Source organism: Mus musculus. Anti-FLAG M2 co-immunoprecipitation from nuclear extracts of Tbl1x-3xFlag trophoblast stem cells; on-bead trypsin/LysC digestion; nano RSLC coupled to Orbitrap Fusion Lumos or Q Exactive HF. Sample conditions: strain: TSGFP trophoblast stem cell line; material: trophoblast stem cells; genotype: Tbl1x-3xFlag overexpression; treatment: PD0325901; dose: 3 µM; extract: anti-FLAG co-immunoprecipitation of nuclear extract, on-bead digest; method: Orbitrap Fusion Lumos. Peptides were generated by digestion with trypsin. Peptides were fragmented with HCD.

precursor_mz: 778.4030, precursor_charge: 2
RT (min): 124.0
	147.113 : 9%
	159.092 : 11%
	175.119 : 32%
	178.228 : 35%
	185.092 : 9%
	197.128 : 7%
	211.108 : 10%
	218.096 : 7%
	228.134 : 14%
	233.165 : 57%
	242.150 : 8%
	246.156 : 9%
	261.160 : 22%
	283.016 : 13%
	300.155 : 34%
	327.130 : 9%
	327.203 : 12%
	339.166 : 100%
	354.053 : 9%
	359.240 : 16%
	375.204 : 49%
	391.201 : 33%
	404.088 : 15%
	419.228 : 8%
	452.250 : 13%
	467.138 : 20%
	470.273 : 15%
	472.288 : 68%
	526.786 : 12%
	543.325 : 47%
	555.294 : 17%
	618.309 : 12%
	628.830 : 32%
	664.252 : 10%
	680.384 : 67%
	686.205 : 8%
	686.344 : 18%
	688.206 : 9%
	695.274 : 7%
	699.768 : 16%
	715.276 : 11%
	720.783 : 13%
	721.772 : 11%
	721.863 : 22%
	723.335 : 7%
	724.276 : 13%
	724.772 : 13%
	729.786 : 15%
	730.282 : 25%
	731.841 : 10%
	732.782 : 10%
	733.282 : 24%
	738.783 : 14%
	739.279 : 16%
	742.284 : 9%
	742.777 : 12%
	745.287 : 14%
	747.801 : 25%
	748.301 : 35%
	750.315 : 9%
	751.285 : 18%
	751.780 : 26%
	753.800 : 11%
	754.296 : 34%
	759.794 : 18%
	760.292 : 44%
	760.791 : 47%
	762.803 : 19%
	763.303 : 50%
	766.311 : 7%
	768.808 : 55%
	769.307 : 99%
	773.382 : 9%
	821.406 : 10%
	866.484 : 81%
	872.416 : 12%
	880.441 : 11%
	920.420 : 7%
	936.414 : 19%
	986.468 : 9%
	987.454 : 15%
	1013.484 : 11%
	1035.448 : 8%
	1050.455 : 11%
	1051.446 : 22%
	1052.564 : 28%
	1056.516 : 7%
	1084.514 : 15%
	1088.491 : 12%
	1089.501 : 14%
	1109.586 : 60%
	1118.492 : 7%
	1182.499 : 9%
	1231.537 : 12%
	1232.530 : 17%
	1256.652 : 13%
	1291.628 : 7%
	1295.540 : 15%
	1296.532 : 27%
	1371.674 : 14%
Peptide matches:
- IADFGWSVHAPSLR (99%)
Mods: none
Formula: C72H106N20O19
Error: -1.8 ppm
Matched intensity: 27%
Backbone bonds with an ion: 10 of 13
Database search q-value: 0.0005
Protein match: Aurora kinase B (Aurkb, O70126)
Observed mass: 1554.791 Da
Stretches of unproven order: S7-V8, P11-L13
Assignments: W immonium (159.092), y(1) (175.119), b(3) (300.155), y(4) (472.288), y(9)^2 (526.786), y(5) (543.325), y(10)^2 (555.294), y(11)^2 (628.830), y(6) (680.384), y(12)^2 (686.344), y(13)^2 (721.863), y(8) (866.484), b(9) (1013.484), y(9) (1052.564), b(10) (1084.514), y(10) (1109.586), y(11) (1256.652), y(12) (1371.674)